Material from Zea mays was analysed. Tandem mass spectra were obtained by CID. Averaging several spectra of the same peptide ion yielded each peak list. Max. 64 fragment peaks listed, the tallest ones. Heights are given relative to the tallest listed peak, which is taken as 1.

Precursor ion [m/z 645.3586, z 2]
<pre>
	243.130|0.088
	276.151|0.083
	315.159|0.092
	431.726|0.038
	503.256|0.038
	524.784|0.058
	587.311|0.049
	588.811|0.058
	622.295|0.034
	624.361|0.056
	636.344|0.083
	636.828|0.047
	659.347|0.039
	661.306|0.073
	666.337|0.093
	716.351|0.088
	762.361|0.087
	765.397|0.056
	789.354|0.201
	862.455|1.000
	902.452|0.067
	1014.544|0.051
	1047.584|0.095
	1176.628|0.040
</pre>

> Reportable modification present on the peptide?
Negative.

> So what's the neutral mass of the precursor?
Subtract 1.00728 from the m/z and multiply the result by 2: 1288.703 Da.

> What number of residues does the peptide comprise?
Residue count: 12.

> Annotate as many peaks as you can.
b2 (243.130) | y2 (276.151) | internal EGK (315.159) | y8++ (431.726) | internal PVGGYL (587.311) | y11++ (588.811) | b6 (624.361) | precursor-H2O++ (636.344) | precursor-NH3++ (636.828) | y6 (666.337) | y7 (765.397) | y8 (862.455) | b10 (1014.544) | y10 (1047.584)

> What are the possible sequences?
LEGKPVGGYLEK (confidence 99%)

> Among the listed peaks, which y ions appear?
y2, y6, y7, y8, y10 and y11.

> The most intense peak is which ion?
m/z 862.455 is due to y8, that is, the last 8 residues (PVGGYLEK), charge 1+.

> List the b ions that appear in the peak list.
b2, b6 and b10.